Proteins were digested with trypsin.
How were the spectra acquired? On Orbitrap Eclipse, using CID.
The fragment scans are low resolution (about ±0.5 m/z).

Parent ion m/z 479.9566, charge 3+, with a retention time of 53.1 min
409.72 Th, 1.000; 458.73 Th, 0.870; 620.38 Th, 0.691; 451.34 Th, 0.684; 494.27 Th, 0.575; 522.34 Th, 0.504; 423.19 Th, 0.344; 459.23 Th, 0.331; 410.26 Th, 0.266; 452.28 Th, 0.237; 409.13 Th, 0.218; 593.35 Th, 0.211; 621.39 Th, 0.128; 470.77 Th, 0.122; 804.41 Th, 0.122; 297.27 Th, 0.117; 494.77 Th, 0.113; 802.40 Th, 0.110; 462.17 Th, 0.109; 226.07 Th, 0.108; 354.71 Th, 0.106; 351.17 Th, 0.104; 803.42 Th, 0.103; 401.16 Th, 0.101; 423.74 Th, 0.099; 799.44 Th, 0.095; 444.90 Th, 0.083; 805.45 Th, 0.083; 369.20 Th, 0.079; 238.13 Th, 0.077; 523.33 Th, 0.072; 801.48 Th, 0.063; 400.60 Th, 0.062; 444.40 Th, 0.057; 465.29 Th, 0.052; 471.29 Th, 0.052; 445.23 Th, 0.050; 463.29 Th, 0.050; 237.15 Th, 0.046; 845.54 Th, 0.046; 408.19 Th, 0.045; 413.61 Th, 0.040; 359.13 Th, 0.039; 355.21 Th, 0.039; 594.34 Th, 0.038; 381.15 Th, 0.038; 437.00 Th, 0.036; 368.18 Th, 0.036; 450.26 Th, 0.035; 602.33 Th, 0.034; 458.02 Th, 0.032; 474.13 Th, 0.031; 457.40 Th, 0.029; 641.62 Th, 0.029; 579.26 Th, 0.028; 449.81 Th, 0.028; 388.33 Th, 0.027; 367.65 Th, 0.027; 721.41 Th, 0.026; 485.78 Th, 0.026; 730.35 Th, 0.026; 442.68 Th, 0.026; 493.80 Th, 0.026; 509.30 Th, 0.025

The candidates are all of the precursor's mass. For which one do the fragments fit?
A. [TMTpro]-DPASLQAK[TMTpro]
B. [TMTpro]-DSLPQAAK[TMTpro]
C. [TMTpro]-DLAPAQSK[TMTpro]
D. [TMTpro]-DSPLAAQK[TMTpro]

[TMTpro]-DSLPQAAK[TMTpro], labeled B.

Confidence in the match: 99%
Peak annotations:
226.07 → y1^2
297.27 → y3^2
409.72 → y5^2
423.19 → b5^2
451.34 → y1
452.28 → y1 M+1
458.73 → b6^2
494.27 → b7^2
522.34 → y2
523.33 → y2 M+1
593.35 → y3
594.34 → y3 M+1
602.33 → b3-18
620.38 → b3
621.39 → b3 M+1
721.41 → y4
845.54 → b5